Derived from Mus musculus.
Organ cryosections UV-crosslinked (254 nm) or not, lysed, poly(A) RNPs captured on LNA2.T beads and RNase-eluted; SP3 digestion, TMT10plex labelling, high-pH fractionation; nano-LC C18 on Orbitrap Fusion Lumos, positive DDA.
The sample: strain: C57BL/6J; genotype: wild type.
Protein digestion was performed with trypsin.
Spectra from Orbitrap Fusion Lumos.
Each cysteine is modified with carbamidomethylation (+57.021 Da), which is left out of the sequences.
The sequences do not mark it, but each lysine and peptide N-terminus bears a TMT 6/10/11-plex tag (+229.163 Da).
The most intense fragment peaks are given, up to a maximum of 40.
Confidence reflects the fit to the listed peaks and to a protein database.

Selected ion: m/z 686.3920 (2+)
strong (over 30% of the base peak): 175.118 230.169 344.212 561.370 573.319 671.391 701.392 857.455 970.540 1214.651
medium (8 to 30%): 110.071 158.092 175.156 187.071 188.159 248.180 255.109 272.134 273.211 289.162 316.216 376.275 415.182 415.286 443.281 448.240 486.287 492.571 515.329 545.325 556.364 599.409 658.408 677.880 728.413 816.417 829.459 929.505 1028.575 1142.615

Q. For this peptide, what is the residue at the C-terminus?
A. Arginine, written R.

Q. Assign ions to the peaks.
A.
ion	m/z
y1-17	158.09
y1	175.12
int(GE)	187.07
whole tag	230.17
y2-17	272.13
y2	289.16
a1	316.22
b1	344.21
int(LDGE)	415.18
a2	415.29
b2	443.28
y4	515.33
b3	556.36
b4	671.39
prec-17^2	677.88
y6	701.39
b5	728.41
y7	816.42
a6	829.46
b6	857.46
y8	929.51
b7	970.54
y9	1028.58

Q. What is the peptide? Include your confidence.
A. NVLDGELLNR
Probability: 0.99

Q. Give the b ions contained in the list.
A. b1, b2, b3, b4, b5, b6 and b7.

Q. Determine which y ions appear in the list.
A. y1, y2, y4, y6, y7, y8 and y9.

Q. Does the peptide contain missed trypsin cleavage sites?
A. Missed sites: 0.